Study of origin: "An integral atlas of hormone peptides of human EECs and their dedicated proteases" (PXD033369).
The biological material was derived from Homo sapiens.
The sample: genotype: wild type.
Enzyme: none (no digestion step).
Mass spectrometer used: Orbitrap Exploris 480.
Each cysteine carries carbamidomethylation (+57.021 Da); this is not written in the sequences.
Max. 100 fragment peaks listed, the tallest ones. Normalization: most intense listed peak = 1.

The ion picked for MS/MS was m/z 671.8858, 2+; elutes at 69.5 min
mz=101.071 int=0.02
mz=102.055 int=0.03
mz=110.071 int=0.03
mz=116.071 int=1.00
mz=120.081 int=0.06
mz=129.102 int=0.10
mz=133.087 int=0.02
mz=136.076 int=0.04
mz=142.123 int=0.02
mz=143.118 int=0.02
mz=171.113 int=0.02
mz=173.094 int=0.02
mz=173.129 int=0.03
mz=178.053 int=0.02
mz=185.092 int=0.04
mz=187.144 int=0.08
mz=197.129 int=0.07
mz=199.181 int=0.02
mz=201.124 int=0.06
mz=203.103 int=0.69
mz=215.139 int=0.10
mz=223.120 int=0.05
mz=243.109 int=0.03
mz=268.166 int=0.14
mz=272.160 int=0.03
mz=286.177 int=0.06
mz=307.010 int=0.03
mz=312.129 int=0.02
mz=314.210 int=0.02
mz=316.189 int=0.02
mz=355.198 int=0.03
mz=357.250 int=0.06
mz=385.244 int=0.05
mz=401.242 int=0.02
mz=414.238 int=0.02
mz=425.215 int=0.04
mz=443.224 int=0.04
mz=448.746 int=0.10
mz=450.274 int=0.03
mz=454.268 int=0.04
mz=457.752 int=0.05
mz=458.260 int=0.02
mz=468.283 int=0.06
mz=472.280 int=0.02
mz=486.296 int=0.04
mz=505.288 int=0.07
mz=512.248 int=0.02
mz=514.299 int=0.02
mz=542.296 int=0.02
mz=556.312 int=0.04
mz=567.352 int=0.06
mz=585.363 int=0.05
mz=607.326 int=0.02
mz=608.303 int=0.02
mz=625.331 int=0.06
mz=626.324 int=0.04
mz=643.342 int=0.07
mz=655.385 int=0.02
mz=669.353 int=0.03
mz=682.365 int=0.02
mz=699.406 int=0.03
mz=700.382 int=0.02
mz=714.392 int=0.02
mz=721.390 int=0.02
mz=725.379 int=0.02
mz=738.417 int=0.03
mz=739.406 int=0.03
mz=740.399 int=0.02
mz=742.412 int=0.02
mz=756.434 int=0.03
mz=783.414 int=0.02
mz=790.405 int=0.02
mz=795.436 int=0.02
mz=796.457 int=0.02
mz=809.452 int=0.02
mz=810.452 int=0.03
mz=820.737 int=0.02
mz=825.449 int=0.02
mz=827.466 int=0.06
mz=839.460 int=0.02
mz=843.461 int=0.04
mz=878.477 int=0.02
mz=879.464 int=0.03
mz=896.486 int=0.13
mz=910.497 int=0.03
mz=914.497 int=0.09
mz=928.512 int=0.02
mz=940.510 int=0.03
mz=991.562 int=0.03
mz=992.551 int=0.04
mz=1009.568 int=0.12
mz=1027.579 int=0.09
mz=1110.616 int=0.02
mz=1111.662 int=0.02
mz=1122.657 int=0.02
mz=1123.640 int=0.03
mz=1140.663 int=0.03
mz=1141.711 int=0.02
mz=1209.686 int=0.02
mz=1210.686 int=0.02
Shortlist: {"ITAVTVNQSLLSP": "99%"}
Mass error: +5.0 ppm
Intensity explained: 67%
Order not shown by the fragments: I1-T2
Explained peaks: [(101.071, "Imm-Q"), (116.071, "y1"), (143.118, "internal AV-CO"), (171.113, "internal AV"), (173.094, "internal TA"), (173.129, "internal VT-CO"), (185.092, "y2-H2O"), (187.144, "a2"), (197.129, "b2-H2O"), (201.124, "internal VT"), (203.103, "y2"), (215.139, "b2"), (243.109, "internal NQ"), (268.166, "b3-H2O"), (272.160, "internal TAV"), (286.177, "b3"), (314.210, "internal SLL"), (316.189, "y3"), (357.250, "a4"), (385.244, "b4"), (401.242, "internal SLLS"), (414.238, "internal VTVN"), (443.224, "internal TVNQ"), (468.283, "b5-H2O"), (486.296, "b5"), (567.352, "b6-H2O"), (585.363, "b6"), (699.406, "b7"), (740.399, "y7-H2O"), (809.452, "b8-H2O"), (827.466, "b8"), (839.460, "y8-H2O"), (896.486, "b9-H2O"), (914.497, "b9"), (940.510, "y9-H2O"), (1009.568, "b10-H2O"), (1027.579, "b10"), (1110.616, "y11-H2O"), (1122.657, "b11-H2O"), (1123.640, "b11-NH3"), (1140.663, "b11"), (1209.686, "b12-H2O"), (1210.686, "b12-H2O 13C")]